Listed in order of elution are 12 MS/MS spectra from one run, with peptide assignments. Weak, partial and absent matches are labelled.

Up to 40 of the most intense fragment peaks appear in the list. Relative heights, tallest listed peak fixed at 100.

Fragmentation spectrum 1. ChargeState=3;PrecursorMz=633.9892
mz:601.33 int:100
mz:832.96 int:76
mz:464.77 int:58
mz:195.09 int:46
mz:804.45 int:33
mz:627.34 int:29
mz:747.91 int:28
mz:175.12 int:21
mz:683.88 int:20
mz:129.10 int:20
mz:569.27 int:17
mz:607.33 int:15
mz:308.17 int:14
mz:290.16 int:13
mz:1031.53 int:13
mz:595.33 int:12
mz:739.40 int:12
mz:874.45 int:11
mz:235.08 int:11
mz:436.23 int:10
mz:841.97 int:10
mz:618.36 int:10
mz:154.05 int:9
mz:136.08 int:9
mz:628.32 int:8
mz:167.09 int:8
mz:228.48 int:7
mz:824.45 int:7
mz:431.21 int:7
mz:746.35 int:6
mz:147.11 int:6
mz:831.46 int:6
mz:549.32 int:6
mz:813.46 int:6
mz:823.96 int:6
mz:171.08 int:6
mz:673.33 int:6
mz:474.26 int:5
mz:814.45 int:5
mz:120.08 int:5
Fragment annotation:
y1 +R 175.12
y6 618.36
y9++ +PGR 464.77
b2 +HG 195.09
b3 +L 308.17
b4 +Q 436.23
b5 +L 549.32
y8-H2O 813.46
y8-NH3 814.45
y13-H3PO4++ 627.34
y14-H3PO4++ 683.88
y15-H3PO4++ 747.91
y16-H3PO4++ 804.45
y17-H3PO4++ 832.96
b3-H2O 290.16
b9-H3PO4 874.45
a2 167.09
p-H3PO4+++ 601.33
What it could be:
  HGLQLGAQS[Phospho]PGRGTTLAR (confidence 0.85)
Modified residues: phosphorylation on S9 | Molecular formula: C76H131N28O27P | Share of listed intensity explained: 71% | Backbone bonds with an ion: 7 of 17 | Species: Homo sapiens

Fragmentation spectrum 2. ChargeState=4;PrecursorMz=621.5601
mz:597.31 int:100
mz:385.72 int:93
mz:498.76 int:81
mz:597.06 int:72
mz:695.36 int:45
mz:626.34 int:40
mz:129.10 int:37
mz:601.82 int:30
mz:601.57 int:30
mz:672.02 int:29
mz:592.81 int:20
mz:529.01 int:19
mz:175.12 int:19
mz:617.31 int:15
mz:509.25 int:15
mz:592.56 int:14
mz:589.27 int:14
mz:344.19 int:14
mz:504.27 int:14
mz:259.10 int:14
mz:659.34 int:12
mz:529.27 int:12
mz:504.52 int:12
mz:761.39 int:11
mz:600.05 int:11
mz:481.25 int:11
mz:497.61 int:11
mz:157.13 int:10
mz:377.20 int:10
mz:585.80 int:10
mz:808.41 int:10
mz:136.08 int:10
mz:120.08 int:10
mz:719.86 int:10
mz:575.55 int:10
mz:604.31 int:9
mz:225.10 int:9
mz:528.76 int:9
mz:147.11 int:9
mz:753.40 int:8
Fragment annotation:
y1 +R 175.12
y7++ 385.72
y9++ +PE 498.76
b4 259.10
b6 +LH 509.25
b13++ 604.31
y7-NH3 753.40
y7-NH3++ 377.20
b15-H3PO4++ 695.36
b17-H3PO4++ 808.41
a6 481.25
p-H3PO4++++ 597.06
internal HS 225.10
p-H3PO4++++ 13C 597.31
What it could be:
  SGGGLHSVAEGVRLS[Phospho]PEPGREGVR (confidence 0.80)
  SGGGLHS[Phospho]VAEGVRLSPEPGREGVR (confidence 0.05)
Localization is not certain.
Species: Homo sapiens

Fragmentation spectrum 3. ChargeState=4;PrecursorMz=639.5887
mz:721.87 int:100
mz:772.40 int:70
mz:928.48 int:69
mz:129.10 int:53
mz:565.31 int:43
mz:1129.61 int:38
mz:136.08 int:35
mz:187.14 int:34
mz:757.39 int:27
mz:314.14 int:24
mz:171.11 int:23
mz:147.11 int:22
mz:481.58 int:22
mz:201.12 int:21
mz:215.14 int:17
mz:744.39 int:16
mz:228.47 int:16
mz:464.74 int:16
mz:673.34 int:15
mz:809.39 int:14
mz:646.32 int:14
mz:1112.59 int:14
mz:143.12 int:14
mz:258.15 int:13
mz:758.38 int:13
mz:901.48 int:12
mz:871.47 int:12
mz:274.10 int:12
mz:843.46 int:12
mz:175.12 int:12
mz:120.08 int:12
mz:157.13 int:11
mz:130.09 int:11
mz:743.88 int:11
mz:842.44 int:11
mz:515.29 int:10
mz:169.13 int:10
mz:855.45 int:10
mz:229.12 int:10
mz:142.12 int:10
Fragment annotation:
y1 +K 147.11
y9 1129.61
y9++ 565.31
y11++ +TD 673.34
y12++ +P 721.87
y12+++ 481.58
y13++ +A 757.39
y15++ +GL 842.44
b7 772.40
b8 +V 871.47
b9 +G 928.48
b9++ 464.74
y1-H2O 129.10
y1-NH3 130.09
y2-NH3 258.15
internal GL-CO 143.12
internal GL 171.11
internal EV-CO 201.12
internal EV 229.12
internal SGE 274.10
internal PTD 314.14
What it could be:
  LRQTSGEVGLAPTDPVLREMEQK selected as M+1 (confidence 0.90)
Modified residues: none | Molecular formula: C108H184N32O37S | Share of listed intensity explained: 69% | Backbone bonds with an ion: 8 of 22 | Species: Homo sapiens

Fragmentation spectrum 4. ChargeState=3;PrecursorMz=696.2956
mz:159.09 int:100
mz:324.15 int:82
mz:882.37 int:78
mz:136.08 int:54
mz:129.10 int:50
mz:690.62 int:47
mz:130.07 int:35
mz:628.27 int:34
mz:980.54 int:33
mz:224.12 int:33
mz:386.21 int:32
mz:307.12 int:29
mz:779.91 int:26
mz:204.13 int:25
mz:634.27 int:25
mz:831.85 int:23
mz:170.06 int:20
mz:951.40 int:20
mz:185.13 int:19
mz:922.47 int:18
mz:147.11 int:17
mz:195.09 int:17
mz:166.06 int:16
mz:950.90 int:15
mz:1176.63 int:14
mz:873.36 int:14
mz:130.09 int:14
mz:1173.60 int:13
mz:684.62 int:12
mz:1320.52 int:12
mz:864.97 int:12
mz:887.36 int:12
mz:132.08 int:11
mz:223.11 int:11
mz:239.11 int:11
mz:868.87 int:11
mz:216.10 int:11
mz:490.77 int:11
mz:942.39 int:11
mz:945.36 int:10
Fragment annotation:
y1 +K 147.11
y2 +G 204.13
y11 1320.52
y14++ +GER 831.85
y15++ +T 882.37
y16++ +H 950.90
y16+++ 634.27
b2 +WH 324.15
y1-H2O 129.10
y1-NH3 130.09
y15-H2O++ 873.36
p-NH3+++ 690.62
internal HT 239.11
immonium Y 136.08
immonium W 159.09
y16++ 13C 951.40
What it could be:
  WHTGERPFM[Oxidation]CT[Dehydrated]WSYCGK (confidence 0.15)
  WHTGERPFM[Oxidation]CTWS[Dehydrated]YCGK (confidence 0.15)
  WHTGERPFMCT[Dehydrated]W[Oxidation]SYCGK (confidence 0.05)
Localization is not certain.

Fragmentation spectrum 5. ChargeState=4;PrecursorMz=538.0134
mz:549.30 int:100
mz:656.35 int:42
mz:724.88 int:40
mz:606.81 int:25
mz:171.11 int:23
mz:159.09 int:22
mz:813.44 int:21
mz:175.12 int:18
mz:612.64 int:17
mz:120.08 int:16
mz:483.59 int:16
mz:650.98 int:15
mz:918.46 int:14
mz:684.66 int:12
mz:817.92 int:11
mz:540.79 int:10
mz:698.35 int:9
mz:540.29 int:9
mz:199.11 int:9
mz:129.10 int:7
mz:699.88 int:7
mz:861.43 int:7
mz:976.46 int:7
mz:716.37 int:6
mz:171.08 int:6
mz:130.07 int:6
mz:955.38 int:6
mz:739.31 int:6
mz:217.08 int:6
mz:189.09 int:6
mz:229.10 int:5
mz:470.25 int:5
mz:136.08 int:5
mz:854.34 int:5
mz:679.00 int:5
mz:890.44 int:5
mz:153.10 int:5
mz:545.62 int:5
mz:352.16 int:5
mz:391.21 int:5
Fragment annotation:
y1 +R 175.12
y4 +GHT 470.25
y7 +PFV 813.44
y9++ +QR 549.30
y10++ +D 606.81
y11++ +V 656.35
y12++ +H 724.88
y12+++ 483.59
y13++ +W 817.92
y13+++ 545.62
y14++ +S 861.43
y16++ +GG 918.46
y16+++ 612.64
y17+++ +D 650.98
y18+++ +T 684.66
b2 +PT 199.11
y9-H2O++ 540.29
y9-NH3++ 540.79
a2 171.11
internal TD-CO 189.09
internal TD 217.08
internal HVD 352.16
immonium F 120.08
immonium W 159.09
What it could be:
  PTDGGSWHVDQRPFVGHTR (confidence 0.99)
Modified residues: none | Molecular formula: C94H137N31O28 | Share of listed intensity explained: 82% | Backbone bonds with an ion: 12 of 18 | Species: Homo sapiens

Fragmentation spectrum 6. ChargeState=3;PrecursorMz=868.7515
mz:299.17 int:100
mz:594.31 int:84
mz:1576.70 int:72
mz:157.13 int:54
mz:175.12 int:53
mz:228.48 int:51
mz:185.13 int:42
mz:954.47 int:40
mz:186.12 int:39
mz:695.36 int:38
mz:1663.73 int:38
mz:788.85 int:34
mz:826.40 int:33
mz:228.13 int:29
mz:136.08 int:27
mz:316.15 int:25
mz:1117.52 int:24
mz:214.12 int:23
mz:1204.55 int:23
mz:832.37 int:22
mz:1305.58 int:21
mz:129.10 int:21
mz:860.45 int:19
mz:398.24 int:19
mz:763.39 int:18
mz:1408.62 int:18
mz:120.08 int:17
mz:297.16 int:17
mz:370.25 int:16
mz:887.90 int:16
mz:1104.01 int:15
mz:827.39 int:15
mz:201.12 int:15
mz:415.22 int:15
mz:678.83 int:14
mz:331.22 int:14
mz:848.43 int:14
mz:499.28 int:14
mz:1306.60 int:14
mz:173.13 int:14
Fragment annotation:
y1 +R 175.12
y5 594.31
y6 +T 695.36
y7 +M 826.40
y8 +Q 954.47
y9 +Y 1117.52
y10 +S 1204.55
y11 +T 1305.58
y12 +C 1408.62
y14 +PA 1576.70
y14++ 788.85
y15 +S 1663.73
y15++ 832.37
b2 +AL 185.13
b3 +N 299.17
b4 +V 398.24
b5 +T 499.28
y16-NH3++ 887.90
a2 157.13
a4 370.25
internal VT-CO 173.13
internal NV-CO 186.12
internal VT 201.12
internal NV 214.12
internal LN 228.13
internal TVD 316.15
internal VTVD 415.22
immonium Y 136.08
What it could be:
  ALNVTVDVQSPACTSYQMTPQGHR selected as M+1 (confidence 0.99)
Modified residues: none | Molecular formula: C109H175N33O37S2 | Share of listed intensity explained: 80% | Backbone bonds with an ion: 15 of 23 | Species: Homo sapiens

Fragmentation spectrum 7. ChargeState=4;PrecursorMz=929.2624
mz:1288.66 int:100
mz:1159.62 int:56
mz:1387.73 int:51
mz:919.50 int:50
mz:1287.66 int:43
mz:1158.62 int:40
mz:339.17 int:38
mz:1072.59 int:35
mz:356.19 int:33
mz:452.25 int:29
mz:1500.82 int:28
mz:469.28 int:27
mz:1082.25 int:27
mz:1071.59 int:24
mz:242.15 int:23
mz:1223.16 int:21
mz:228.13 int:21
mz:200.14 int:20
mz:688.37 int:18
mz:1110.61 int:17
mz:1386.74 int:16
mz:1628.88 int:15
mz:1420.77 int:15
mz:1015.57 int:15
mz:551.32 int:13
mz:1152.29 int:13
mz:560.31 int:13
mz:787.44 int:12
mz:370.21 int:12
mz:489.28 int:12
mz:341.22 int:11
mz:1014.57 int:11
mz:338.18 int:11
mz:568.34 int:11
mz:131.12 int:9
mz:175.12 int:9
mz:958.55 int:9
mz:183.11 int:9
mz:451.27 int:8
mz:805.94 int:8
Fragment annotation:
y1 +R 175.12
y22++ 1110.61
y24++ +PQ 1223.16
y28++ 1420.77
y32+++ 1082.25
b2 +LQ 242.15
b3 +Q 370.21
b4 +V 469.28
b4-H2O 451.27
b4-NH3 452.25
internal GLG 228.13
internal GLGL 341.22
internal QQV 356.19
What it could be:
  LQQVPGLHPQAVPQPDVALHARPATSTVTGLGLSTR selected as M+1 (confidence 0.60)

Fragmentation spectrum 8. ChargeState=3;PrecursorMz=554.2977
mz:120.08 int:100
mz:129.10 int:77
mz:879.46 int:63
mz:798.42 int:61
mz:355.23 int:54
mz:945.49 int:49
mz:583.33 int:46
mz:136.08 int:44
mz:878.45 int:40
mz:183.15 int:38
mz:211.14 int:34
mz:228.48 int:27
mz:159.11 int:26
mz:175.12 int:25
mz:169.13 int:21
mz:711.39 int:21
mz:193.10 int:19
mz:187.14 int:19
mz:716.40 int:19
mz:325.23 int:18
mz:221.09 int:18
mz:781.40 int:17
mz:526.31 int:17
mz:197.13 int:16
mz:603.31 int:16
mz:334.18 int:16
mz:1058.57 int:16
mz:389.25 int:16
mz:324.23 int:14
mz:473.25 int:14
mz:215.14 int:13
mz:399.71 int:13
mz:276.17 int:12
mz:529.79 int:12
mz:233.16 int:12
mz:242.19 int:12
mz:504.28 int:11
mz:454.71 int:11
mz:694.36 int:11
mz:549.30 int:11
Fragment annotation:
y1 +R 175.12
y2 +T 276.17
y3 +L 389.25
y4 +H 526.31
y5 +G 583.33
y6 +Q 711.39
y7 +S 798.42
y7++ 399.71
y8 +F 945.49
y8++ 473.25
y9 +L 1058.57
y9++ 529.79
b6 603.31
b7 +L 716.40
y6-NH3 694.36
y7-NH3 781.40
a2 159.11
internal T[Dehydrated]L-CO 169.13
internal LT-CO 187.14
internal GY-CO 193.10
internal T[Dehydrated]L 197.13
internal LT 215.14
internal GY 221.09
internal LGY 334.18
immonium F 120.08
immonium Y 136.08
What it could be:
  SVT[Dehydrated]LGYLFSQGHLTR (confidence 0.45)
  S[Dehydrated]VTLGYLFSQGHLTR (confidence 0.40)
Localization is not certain.
Species: Homo sapiens

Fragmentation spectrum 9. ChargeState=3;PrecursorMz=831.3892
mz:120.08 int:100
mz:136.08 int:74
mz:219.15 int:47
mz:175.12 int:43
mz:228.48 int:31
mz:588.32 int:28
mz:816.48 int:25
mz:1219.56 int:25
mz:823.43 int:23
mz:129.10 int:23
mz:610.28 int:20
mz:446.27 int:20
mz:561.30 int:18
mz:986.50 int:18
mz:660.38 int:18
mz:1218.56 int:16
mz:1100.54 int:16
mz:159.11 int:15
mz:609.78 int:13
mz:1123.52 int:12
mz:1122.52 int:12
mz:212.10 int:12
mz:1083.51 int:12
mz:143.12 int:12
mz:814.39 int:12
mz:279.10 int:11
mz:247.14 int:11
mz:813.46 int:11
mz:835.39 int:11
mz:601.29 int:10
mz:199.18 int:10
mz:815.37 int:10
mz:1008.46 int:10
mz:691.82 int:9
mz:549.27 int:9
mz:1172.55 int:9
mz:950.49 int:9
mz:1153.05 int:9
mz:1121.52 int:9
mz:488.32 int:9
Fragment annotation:
y1 +R 175.12
y4 +TAV 446.27
y5 +D 561.30
y6 +V 660.38
y7 +Y 823.43
y8 +Y 986.50
y9 +N 1100.54
y20++ 1123.52
b2 +FV 247.14
y9-NH3 1083.51
a2 219.15
immonium F 120.08
immonium Y 136.08
What it could be:
  FVDGLMIHSGDPVNYYVDTAVR plus an aluminium ion in place of three protons (+23.958 Da), site not determined (confidence 0.40)

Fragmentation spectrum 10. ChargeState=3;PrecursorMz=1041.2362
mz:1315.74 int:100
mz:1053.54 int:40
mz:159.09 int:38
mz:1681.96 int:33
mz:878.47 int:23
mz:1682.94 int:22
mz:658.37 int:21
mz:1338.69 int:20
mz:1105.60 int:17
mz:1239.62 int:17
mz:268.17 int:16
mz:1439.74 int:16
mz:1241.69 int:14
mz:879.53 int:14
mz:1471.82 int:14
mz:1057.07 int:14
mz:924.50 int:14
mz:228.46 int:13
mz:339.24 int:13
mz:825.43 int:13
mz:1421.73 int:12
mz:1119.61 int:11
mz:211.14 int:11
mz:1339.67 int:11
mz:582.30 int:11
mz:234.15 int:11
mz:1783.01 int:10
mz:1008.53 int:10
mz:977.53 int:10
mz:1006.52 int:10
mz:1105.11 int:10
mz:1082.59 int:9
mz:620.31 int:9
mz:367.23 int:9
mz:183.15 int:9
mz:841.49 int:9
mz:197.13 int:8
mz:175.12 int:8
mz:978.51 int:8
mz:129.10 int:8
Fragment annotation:
y2 +SK 234.15
y7 878.47
y8 +Q 1006.52
y9 +I 1119.61
y11 +PV 1315.74
y11++ 658.37
y13 +GV 1471.82
y15 +PL 1681.96
y15++ 841.49
y16 +T 1783.01
y22++ 1241.69
b5 582.30
b8 +GSV 825.43
b9 +V 924.50
b10 +E 1053.54
b11 +W 1239.62
b11++ 620.31
b12 +V 1338.69
b13 +T 1439.74
y1-H2O 129.10
b13-H2O 1421.73
internal PL-CO 183.15
internal VP 197.13
internal PL 211.14
internal PLG 268.17
internal PLGV 367.23
immonium W 159.09
What it could be:
  LISHMGSVVEWVTPLGVPVIQPYRLDSK selected as M+1 (confidence 0.99)
Modified residues: none | Molecular formula: C144H230N36O39S | Share of listed intensity explained: 76% | Backbone bonds with an ion: 14 of 27 | Species: Homo sapiens

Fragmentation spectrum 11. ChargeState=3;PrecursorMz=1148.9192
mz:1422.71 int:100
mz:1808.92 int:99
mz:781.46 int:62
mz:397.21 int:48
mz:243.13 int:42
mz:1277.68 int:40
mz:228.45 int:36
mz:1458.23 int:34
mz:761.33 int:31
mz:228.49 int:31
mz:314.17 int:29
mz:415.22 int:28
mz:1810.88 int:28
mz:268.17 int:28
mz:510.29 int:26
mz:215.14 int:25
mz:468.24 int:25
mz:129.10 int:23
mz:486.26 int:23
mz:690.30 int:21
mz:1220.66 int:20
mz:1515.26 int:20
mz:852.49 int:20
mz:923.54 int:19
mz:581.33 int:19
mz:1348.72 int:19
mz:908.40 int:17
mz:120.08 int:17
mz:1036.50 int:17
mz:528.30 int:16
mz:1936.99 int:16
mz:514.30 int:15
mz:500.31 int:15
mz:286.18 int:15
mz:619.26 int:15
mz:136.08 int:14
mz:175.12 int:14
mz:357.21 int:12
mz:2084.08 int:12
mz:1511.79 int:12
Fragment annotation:
y1 +R 175.12
y4 +PEL 514.30
y7 +PGL 781.46
y8 +A 852.49
y9 +A 923.54
y12 +PEA 1220.66
y13 +G 1277.68
y14 +A 1348.72
y15 +Y 1511.79
y18 +PEA 1808.92
y20 +FK 2084.08
y28++ 1422.71
y29++ +A 1458.23
b2 +LE 243.13
b3 +A 314.17
b4 +T 415.22
b5 +L 528.30
b4-H2O 397.21
b5-H2O 510.29
b6-H2O 581.33
a2 215.14
a3 286.18
a5 500.31
internal PGL 268.17
internal ATLA 357.21
internal PSSCML 619.26
immonium F 120.08
immonium Y 136.08
What it could be:
  LEATLAPSSCMLAAFKPEAYAGPEAAAPGLPELR selected as M+2 (confidence 0.99)
Modified residues: none | Molecular formula: C154H244N38O47S2 | Share of listed intensity explained: 74% | Backbone bonds with an ion: 16 of 33 | Species: Homo sapiens

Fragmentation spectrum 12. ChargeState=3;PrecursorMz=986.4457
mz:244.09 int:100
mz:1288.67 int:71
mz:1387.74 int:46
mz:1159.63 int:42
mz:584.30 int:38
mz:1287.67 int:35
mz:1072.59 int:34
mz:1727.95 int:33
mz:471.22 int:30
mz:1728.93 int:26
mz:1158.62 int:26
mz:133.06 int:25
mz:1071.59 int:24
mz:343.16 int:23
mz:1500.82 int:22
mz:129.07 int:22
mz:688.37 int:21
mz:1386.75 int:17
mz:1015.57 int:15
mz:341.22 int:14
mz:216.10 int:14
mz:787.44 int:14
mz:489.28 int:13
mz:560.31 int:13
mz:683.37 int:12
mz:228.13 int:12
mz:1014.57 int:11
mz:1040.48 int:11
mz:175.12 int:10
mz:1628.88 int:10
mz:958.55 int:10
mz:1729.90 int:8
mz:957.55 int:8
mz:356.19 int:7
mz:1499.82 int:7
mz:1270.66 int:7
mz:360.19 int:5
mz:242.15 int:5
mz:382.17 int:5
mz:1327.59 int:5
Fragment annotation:
y1 +R 175.12
y9 1040.48
y12 +DTA 1327.59
b2 +QV 228.13
What it could be:
  QVEVD[Dehydrated]CQQCM[Oxidation]LEILDTAGTEQFTAMR (confidence 0.15)
  QVE[Dehydrated]VDCQQCM[Oxidation]LEILDTAGTEQFTAMR (confidence 0.10)
  QVEVDCQQCM[Oxidation]LE[Dehydrated]ILDTAGTEQFTAMR (confidence 0.10)
Localization is not certain.

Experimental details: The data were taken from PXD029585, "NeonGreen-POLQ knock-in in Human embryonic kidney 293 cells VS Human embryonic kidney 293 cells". Sample origin: Homo sapiens. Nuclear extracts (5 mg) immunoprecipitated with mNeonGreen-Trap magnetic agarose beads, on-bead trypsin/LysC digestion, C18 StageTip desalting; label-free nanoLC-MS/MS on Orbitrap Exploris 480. Conditions of this sample: strain: HEK-293T; material: nuclear extract; extract: mNeonGreen-Trap immunoprecipitation. Proteins were proteolysed with trypsin. Instrument used: Orbitrap Exploris 480. Fragmentation used: HCD.